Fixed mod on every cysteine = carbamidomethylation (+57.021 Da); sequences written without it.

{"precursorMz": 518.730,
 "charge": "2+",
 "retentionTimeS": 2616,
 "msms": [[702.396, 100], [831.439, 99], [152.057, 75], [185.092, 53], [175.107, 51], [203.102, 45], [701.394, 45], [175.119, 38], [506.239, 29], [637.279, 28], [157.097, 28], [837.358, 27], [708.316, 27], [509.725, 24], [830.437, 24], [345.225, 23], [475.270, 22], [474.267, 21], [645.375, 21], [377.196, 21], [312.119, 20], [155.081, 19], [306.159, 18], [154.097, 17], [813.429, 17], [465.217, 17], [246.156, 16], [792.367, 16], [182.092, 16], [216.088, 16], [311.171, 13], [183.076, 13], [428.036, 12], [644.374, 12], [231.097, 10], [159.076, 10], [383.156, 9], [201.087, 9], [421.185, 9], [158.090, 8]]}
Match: QAEAMEAMR
Estimated confidence: 0.99
Molecular formula: C40H69N13O15S2; Theoretical neutral mass: 1035.4478 Da; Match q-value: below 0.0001; Protein: TIGR02302 family protein (SPO0335, Q5LXB7); Position in protein: 754-762; Organism: Ruegeria pomeroyi
Fragment ions:
mz,ion
175.119,y1
506.239,y4
637.279,y5
837.358,y7
708.316,y6
509.725,precursor-H2O(2+)
377.196,y3
312.119,b3-NH3
306.159,y2
182.092,b2-H2O
183.076,b2-NH3
383.156,b4-NH3
158.090,y1-NH3

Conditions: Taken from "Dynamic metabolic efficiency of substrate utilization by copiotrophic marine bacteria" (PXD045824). The study's record names Alteromonas macleodii and Ruegeria pomeroyi DSS-3. For digestion, trypsin was used. The measurements were made on Orbitrap Fusion.